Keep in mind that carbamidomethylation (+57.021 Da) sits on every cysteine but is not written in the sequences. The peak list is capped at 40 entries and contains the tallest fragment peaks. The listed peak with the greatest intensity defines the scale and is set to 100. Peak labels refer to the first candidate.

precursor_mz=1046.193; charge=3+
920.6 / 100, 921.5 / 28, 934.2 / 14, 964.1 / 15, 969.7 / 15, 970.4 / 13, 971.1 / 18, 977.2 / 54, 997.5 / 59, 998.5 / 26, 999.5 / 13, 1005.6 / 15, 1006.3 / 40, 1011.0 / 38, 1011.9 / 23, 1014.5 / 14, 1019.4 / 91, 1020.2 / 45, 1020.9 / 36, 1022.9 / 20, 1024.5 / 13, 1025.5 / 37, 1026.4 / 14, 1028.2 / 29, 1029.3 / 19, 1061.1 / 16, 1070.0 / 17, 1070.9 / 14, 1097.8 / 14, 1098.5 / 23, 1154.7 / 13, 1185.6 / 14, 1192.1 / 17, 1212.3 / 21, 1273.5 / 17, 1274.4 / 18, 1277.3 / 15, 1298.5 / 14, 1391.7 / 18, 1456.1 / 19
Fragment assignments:
997.5 → y9
1273.5 → y23^2
934.2 → b16^2
1070.0 → b19^2 +GSQ
1006.3 → y18^2 or b18^2
998.5 → y9 13C
Possible identities:
* DIFSQYGNTVQEHFAEGSQPVLSDLLLK at M+1 (0.45)
* other (0.55)

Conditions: Experimental condition: material: liver. Protein cleavage by trypsin. Fragmentation mode: CID. Fragment m/z values are accurate only to about 0.5.